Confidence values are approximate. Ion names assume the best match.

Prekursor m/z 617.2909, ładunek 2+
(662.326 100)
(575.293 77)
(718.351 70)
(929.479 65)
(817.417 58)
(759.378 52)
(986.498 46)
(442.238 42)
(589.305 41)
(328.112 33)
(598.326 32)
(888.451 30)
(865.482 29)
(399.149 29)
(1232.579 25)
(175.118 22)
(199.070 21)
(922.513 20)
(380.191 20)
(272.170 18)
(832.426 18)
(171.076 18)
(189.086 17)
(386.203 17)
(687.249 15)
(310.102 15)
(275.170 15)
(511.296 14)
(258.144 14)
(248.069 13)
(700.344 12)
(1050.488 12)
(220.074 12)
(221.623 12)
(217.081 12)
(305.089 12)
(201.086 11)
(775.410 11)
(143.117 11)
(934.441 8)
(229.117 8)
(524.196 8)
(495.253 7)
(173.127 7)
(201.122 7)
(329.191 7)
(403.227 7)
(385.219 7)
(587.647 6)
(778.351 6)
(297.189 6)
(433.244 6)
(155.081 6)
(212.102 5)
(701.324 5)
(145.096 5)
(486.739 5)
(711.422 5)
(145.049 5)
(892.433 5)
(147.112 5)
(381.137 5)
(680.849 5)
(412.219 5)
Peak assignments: 147.112 (y1), 275.170 (y2), 403.227 (y3), 589.305 (y4), 718.351 (y5), 817.417 (y6), 888.451 (y7), 217.081 (b2), 258.144 (y2-NH3), 385.219 (y3-H2O), 386.203 (y3-NH3), 700.344 (y5-H2O), 701.324 (y5-NH3), 199.070 (b2-H2O), 328.112 (b3-H2O), 399.149 (b4-H2O), 189.086 (a2)
Peptide: ESEAVEWQQK
Reliability: probable
Close rivals: nothing close
Modifications: none
Elemental formula: C53H80N14O20
Mass error: -0.1 ppm
Neutral mass: 1232.567 Da
Order taken from the database: E1-S2

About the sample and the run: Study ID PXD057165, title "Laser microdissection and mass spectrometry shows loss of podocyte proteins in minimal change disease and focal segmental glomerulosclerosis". Species sampled: Homo sapiens. Recorded for this sample: material: kidney glomeruli (laser-microdissected, FFPE biopsy); clinical group: control (time zero kidney transplant). The digesting enzyme was trypsin. Spectra from Q Exactive.